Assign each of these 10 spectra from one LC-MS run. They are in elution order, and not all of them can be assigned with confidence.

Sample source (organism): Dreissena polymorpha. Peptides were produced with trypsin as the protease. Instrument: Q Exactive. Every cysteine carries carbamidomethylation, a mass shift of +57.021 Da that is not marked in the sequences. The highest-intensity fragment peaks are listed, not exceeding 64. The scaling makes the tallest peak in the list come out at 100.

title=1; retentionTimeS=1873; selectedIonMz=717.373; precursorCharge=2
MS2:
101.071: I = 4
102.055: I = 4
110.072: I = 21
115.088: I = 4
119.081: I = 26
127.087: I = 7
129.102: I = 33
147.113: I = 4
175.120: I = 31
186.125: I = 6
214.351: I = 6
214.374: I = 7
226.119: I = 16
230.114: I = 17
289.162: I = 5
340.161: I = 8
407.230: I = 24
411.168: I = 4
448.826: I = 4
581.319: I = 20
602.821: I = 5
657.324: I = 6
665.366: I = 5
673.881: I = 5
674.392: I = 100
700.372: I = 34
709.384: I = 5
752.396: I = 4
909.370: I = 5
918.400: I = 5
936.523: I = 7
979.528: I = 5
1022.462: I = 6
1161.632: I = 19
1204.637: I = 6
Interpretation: TQPQNLSSK(+43.01)PYK, 0.85
Mods: carbamylation on K9
Molecular formula: C62H100N18O21
Cleavages seen: 6 of 11
Taxon: Dreissena polymorpha
Marked peaks:
101.071,Q immonium
129.102,y1-H2O
147.113,y1
230.114,b2
407.230,y3
602.821,y10^2
665.366,y5
752.396,y6
979.528,y8
1204.637,y10

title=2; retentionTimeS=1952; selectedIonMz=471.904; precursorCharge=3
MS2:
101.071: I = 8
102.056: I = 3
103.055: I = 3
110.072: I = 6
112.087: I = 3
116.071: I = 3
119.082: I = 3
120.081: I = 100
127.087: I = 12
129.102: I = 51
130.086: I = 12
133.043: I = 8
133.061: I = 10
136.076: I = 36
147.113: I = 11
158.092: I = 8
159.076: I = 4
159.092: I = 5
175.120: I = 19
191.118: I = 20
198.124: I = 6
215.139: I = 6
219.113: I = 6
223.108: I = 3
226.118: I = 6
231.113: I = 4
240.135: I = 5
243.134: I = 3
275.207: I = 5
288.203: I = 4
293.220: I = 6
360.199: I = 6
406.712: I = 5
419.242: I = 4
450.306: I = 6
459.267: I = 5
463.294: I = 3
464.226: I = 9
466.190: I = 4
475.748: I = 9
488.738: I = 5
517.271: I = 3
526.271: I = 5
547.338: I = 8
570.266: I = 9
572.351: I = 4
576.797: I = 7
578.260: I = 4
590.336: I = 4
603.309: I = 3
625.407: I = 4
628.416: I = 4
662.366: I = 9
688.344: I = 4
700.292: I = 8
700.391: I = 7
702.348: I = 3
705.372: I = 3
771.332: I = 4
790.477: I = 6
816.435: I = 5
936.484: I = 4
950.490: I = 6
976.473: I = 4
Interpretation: unassigned

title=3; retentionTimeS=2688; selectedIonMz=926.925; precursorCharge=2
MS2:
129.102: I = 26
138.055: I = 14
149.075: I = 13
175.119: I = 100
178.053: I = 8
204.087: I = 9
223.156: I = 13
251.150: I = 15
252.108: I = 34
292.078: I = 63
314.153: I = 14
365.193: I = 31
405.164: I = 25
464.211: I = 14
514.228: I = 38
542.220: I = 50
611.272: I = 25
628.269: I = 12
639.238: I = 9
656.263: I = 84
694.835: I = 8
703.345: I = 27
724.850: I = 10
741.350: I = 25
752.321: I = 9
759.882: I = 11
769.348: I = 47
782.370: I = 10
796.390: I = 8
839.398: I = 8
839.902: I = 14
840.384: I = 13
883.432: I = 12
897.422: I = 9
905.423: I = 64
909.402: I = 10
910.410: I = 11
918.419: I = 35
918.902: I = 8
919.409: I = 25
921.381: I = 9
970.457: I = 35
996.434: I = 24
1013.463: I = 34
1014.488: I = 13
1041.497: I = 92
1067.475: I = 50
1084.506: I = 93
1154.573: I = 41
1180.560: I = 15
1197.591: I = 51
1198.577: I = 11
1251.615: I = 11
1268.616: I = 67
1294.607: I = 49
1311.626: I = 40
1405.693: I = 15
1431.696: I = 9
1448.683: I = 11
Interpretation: MCLHNIASSGK(+43.01)FSSDR, 0.85
Mods: carbamylation on K11
Molecular formula: C75H121N25O26S2
Cleavages seen: 10 of 15
Taxon: Dreissena polymorpha
Marked peaks:
175.119,y1
223.156,int(LH-CO)
251.150,int(LH)
252.108,int(HN)
292.078,b2
365.193,int(LHN)
405.164,b3
464.211,y4
514.228,a4
542.220,b4
611.272,y5
628.269,a5
639.238,b5-NH3
656.263,b5
724.850,y13^2
741.350,a6
752.321,b6-NH3
769.348,b6
839.398,y7
840.384,b7
909.402,b8-H2O
910.410,b8-H2O isotope
996.434,b9-H2O
1013.463,y9
1067.475,y10-NH3
1084.506,y10
1180.560,y11-NH3
1197.591,y11
1294.607,y12-NH3
1311.626,y12
1448.683,y13

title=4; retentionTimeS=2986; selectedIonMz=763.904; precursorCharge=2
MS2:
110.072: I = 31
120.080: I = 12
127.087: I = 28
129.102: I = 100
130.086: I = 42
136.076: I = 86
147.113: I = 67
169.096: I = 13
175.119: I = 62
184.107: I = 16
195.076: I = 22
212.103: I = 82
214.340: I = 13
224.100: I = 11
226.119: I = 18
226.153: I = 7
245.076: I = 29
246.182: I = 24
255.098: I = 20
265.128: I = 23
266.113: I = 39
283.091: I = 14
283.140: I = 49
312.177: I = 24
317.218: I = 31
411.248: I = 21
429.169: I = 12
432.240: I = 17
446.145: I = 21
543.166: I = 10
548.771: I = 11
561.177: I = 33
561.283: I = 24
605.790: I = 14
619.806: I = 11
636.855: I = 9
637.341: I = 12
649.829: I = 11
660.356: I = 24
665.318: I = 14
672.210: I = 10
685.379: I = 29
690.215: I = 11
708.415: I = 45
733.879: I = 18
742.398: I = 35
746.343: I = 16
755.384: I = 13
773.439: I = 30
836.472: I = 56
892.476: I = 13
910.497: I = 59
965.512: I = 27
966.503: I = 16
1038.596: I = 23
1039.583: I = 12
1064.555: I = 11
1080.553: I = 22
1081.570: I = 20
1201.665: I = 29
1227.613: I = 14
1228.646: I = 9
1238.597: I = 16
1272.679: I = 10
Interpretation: none found

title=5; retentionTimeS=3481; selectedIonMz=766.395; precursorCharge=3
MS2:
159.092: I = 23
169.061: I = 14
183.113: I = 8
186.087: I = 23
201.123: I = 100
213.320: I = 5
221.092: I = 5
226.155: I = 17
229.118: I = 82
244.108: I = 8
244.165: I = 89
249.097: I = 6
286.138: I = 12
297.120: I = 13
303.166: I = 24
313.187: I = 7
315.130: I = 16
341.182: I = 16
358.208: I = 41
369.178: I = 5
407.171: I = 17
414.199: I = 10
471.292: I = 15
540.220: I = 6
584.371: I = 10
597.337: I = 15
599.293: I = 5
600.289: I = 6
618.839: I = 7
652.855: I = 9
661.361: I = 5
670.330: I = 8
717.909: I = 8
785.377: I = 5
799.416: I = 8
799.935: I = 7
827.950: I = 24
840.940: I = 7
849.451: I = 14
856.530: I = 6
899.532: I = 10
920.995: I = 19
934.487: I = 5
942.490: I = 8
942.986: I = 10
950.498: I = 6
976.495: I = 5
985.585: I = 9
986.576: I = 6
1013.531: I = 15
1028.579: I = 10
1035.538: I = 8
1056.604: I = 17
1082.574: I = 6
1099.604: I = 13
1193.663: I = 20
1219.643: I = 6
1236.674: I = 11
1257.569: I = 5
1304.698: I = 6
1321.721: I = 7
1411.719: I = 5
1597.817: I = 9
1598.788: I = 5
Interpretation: no reliable match

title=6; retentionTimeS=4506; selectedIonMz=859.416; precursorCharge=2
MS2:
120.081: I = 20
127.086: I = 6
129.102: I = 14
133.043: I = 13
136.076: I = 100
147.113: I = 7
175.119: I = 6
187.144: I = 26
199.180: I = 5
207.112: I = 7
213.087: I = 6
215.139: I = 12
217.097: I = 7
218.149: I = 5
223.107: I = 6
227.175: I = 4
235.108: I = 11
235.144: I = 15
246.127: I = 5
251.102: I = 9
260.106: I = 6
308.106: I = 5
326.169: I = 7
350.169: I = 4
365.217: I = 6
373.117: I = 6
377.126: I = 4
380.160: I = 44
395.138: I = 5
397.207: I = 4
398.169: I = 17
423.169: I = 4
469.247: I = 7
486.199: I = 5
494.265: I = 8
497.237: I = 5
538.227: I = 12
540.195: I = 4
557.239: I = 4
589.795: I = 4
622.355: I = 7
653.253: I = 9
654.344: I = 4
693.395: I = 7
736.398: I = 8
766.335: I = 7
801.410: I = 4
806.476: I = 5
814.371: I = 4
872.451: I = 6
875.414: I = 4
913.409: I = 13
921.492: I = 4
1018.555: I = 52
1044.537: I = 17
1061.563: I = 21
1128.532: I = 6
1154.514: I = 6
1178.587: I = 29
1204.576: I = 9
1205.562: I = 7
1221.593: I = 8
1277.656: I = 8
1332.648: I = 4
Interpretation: no confident match

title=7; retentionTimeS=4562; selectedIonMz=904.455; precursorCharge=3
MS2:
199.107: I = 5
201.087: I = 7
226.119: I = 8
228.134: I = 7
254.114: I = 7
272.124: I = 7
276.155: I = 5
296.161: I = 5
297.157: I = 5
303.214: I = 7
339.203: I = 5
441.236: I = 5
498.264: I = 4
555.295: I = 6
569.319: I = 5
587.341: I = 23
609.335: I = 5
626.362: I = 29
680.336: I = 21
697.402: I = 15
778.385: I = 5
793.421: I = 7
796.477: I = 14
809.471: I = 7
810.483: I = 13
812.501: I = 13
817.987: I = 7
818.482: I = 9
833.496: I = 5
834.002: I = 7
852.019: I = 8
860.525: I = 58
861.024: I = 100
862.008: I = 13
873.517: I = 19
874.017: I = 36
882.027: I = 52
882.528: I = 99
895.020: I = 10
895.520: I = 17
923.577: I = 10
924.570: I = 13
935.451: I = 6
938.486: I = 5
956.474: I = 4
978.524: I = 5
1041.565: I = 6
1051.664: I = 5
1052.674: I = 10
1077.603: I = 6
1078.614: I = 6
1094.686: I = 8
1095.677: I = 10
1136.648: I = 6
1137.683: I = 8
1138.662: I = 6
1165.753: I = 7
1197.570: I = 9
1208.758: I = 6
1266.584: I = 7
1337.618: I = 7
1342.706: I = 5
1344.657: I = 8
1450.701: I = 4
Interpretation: EAAACQENNPLGLHQVMFIPTIEK isolated at M+1, 0.75
Marked peaks:
201.087,b2
254.114,b3-H2O
272.124,b3
276.155,y2
587.341,y5
1077.603,y9
1078.614,y9 isotope

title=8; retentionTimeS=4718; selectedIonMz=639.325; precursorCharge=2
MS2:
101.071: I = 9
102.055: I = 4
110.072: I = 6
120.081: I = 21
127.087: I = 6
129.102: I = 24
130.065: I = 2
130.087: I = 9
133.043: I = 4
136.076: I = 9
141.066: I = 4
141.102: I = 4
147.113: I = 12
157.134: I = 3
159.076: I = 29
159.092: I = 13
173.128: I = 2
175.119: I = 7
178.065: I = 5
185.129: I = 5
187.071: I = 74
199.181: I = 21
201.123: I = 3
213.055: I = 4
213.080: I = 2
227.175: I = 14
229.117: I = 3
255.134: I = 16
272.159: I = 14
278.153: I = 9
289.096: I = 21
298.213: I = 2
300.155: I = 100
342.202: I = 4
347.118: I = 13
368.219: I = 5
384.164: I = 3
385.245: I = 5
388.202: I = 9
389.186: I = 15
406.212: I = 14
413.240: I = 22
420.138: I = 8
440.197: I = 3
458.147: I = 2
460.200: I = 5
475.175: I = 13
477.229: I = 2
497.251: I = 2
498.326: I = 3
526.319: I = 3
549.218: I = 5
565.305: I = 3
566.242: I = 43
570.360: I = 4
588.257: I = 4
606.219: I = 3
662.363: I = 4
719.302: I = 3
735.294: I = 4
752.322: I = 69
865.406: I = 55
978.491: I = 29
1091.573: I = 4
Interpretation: unassigned

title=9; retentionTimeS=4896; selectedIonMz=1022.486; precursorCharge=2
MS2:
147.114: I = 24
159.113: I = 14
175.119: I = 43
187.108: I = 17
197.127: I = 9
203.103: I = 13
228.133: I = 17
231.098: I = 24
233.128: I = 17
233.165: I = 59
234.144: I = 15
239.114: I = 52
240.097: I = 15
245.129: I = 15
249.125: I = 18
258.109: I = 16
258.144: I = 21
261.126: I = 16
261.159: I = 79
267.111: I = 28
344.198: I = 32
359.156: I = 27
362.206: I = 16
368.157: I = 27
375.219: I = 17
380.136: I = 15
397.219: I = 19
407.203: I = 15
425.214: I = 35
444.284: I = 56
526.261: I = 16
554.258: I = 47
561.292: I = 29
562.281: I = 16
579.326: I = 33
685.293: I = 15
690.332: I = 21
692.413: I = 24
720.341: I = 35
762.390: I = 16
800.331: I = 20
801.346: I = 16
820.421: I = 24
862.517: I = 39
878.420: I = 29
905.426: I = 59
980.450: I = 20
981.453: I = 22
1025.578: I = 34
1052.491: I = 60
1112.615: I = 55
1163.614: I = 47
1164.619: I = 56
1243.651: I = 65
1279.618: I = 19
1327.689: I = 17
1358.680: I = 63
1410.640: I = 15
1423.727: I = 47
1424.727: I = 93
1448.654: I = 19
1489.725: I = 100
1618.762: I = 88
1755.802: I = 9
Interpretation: SVTHEMDMSYGILGSLFR isolated at M+1, 0.99
Mods: none
Molecular formula: C89H139N23O28S2
Cleavages seen: 12 of 17
Marked peaks:
159.113,a2
175.119,y1
187.108,b2
258.144,int(LGS)
368.157,int(THE)
397.219,a4
407.203,b4-H2O
425.214,b4
526.261,a5
554.258,b5
579.326,y5
685.293,b6
692.413,y6
800.331,b7
862.517,y8
878.420,y15^2
1025.578,y9
1112.615,y10
1243.651,y11
1358.680,y12
1489.725,y13
1618.762,y14
1755.802,y15

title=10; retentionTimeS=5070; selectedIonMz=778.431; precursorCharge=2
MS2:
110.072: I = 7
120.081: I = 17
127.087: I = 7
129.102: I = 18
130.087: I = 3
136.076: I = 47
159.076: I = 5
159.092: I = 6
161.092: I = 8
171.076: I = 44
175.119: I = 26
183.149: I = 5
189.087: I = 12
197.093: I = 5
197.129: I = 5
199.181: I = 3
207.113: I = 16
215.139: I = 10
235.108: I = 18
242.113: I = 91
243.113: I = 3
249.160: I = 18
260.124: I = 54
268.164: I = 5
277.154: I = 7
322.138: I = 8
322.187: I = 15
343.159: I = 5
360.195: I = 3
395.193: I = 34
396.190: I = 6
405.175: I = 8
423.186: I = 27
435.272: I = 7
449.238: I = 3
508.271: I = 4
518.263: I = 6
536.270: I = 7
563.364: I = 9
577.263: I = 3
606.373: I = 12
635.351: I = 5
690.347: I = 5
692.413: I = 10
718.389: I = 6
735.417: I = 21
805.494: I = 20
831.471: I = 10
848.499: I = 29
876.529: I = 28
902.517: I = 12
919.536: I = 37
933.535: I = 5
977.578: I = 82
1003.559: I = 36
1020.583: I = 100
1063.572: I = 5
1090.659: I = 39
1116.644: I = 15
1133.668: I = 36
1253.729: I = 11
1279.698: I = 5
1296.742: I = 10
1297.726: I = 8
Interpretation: TSAYITAIEK(+43.01)IFR, 0.90
Mods: carbamylation on K10
Molecular formula: C71H114N18O21
Cleavages seen: 11 of 12
Taxon: Dreissena polymorpha
Marked peaks:
120.081,F immonium
136.076,Y immonium
159.076,int(SA)
161.092,a2
171.076,b2-H2O
175.119,y1
189.087,b2
197.129,int(IT-H2O)
207.113,int(AY-CO)
215.139,int(IT)
235.108,int(AY)
242.113,b3-H2O
249.160,int(YI-CO)
260.124,b3
277.154,int(YI)
322.138,int(SAY)
322.187,y2
395.193,a4
405.175,b4-H2O
423.186,b4
435.272,y3
449.238,int(AYIT)
518.263,b5-H2O
536.270,b5
606.373,y4
690.347,b7-H2O
718.389,y5-NH3
735.417,y5
831.471,y6-NH3
848.499,y6
902.517,y7-NH3
919.536,y7
1003.559,y8-NH3
1020.583,y8
1116.644,y9-NH3
1133.668,y9
1279.698,y10-NH3
1296.742,y10